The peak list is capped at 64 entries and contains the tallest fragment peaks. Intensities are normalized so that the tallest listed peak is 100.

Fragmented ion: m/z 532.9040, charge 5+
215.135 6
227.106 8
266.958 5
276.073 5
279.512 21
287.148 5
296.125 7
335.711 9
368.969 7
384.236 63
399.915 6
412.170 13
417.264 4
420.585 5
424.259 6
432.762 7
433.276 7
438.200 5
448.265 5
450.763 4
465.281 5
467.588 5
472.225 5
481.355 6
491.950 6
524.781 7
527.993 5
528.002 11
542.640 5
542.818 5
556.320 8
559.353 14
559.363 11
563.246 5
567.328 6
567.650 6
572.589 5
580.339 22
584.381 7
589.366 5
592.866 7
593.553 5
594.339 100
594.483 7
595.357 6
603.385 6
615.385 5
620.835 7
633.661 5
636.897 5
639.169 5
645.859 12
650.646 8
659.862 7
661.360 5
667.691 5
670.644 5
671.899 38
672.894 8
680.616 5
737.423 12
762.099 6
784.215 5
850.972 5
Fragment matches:
| m/z | ion |
|---|---|
| 287.148 | b2-NH3 |
| 335.711 | b5 2+ |
| 384.236 | b6 2+ |
| 417.264 | b3 |
| 424.259 | b7-NH3 2+ |
| 432.762 | b7 2+ |
| 448.265 | y12 3+ |
| 491.950 | y13 3+ |
| 594.339 | b10 2+ |
| 659.862 | b11 2+ |
| 671.899 | y12 2+ |
| 737.423 | y13 2+ |
Likeliest peptide: FRLPRPPPPEMPESLKKKLGLTE (high, 90%)
Calculated mass: 2659.4884 Da | Share of listed intensity explained: 42% | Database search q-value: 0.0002 | Observed mass: 2659.484 Da | Stretches of unproven order: F1-L3, P4-R5, P8-E10, P12-E23

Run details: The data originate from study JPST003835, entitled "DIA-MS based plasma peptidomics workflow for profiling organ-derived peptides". The sample was prepared from Mus musculus. Sample conditions: material: cerebellum; extract: endogenous peptide extract. The peptides were not produced by a protease digestion step. Mass spectrometer used: timsTOF HT.